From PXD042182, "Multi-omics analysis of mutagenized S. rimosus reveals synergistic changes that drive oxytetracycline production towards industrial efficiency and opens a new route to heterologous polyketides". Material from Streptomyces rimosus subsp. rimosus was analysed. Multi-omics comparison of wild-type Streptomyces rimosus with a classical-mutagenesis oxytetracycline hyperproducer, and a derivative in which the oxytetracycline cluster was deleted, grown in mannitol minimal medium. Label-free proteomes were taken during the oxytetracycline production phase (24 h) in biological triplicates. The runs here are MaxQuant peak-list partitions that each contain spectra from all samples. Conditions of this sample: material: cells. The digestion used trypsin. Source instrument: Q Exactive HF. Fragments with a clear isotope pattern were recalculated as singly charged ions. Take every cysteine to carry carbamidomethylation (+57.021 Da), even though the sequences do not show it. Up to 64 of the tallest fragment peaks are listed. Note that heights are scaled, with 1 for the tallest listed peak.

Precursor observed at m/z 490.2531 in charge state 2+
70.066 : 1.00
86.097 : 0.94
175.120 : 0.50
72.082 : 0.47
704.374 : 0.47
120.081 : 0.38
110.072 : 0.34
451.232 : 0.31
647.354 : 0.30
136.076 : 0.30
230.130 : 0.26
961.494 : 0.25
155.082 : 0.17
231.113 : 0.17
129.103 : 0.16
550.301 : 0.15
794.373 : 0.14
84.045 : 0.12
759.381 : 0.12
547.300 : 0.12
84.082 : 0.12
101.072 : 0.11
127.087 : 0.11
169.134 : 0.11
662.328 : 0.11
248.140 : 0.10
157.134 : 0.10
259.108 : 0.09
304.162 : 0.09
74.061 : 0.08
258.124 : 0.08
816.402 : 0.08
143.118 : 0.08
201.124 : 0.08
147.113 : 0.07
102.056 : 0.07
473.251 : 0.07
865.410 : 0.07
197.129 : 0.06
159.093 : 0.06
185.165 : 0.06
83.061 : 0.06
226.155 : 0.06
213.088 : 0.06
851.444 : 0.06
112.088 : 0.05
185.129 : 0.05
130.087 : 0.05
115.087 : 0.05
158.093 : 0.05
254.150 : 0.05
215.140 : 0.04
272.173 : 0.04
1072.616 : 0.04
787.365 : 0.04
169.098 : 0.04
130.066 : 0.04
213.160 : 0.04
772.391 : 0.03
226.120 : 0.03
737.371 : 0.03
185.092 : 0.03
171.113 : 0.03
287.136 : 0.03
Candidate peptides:
1. QFGPVFER	very high
Chemical formula: C46H66N12O12
Calculated mass: 978.4923 Da
Bond coverage: 7 of 7
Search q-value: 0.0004
Source protein: Thioredoxin (trxC, A0ABY3ZC13)
Protein positions: 35-42
Species: Streptomyces rimosus
Measured neutral mass: 978.492 Da
Order taken from the database: none
Peak assignments: P immonium 70.066, V immonium 72.082, E-18 immonium 84.045, a1 101.072, E immonium 102.056, R-17 immonium 112.088, F immonium 120.081, int. GP-28 127.087, int. GP 155.082, y1-17 158.093, int. PV-28 169.134, y1 175.120, int. PV 197.129, a2 248.140, int. GPV 254.150, b2-18 258.124, b2-17 259.108, y2-17 287.136, y2 304.162, y3 451.232, y4 550.301, y5 647.354, y6 704.374, y7 851.444